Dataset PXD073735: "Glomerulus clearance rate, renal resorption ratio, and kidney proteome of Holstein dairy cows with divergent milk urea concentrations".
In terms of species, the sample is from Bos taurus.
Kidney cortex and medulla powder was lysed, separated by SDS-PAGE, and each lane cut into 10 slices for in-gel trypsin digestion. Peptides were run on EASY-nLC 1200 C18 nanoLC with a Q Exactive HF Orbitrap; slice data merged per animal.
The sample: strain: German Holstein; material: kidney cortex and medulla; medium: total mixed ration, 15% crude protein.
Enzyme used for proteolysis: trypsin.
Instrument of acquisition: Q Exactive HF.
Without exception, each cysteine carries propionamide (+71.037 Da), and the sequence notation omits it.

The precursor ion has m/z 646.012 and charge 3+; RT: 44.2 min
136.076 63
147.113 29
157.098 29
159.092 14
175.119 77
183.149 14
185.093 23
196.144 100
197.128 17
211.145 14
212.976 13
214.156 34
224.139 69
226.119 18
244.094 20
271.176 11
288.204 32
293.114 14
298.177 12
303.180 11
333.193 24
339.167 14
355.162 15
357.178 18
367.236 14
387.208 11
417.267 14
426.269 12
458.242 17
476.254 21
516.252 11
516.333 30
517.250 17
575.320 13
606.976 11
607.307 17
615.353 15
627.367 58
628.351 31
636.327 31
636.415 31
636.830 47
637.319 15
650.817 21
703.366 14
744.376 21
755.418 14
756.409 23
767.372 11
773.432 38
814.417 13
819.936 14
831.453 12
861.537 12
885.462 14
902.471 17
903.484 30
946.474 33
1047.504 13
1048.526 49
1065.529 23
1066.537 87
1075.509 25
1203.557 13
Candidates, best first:
1. SPLKPLPQEDQQVE(me)WK (prob. 90%)
Share of listed intensity explained: 24% | Backbone bonds with an ion: 12 of 15 | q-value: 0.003
Labelled peaks: 147.11 -> y1 +K, 333.19 -> y2 +W, 476.25 -> y3 +E(me), 575.32 -> y4 +V, 703.37 -> y5 +Q, 946.47 -> y7 +DQ, 1075.51 -> y8 +E, 1203.56 -> y9 +Q, 650.82 -> y10(2+) +P, 819.94 -> y13(2+) +KPL, 185.09 -> b2 +SP, 298.18 -> b3 +L, 426.27 -> b4 +K, 636.42 -> b6 +PL, 367.24 -> b7(2+) +P, 458.24 -> y3-H2O, 814.42 -> y6-NH3, 157.10 -> a2, 355.16 -> int(PQE), 159.09 -> immonium W